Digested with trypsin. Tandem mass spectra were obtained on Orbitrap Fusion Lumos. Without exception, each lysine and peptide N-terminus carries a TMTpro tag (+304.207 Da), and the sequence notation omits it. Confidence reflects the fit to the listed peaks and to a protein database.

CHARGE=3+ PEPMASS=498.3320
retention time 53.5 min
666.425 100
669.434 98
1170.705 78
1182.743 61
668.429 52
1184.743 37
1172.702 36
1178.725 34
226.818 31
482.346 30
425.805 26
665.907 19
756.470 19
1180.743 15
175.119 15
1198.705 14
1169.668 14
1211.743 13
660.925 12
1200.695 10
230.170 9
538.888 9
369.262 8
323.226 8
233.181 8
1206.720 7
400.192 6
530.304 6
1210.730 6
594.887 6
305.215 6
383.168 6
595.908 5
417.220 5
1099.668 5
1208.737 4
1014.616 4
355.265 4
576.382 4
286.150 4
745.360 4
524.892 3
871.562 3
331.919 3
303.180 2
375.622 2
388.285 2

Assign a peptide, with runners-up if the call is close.
KLLLNQR
Conf.: 0.99

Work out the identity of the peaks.
482.346 [b3 2+]; 425.805 [b2 2+]; 756.470 [y6]; 175.119 [y1]; 538.888 [b4 2+]; 369.262 [b1 2+]; 400.192 [y3-NH3]; 530.304 [y4]; 305.215 [intact tag]; 595.908 [b5 2+]; 417.220 [y3]; 286.150 [y2-NH3]; 303.180 [y2]

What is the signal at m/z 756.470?
m/z 756.470, ion y6, the last 6 residues (LLLNQR), charge 1+.

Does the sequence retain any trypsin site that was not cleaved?
The peptide has 1, after K1.

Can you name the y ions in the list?
y1, y2, y3, y4 and y6.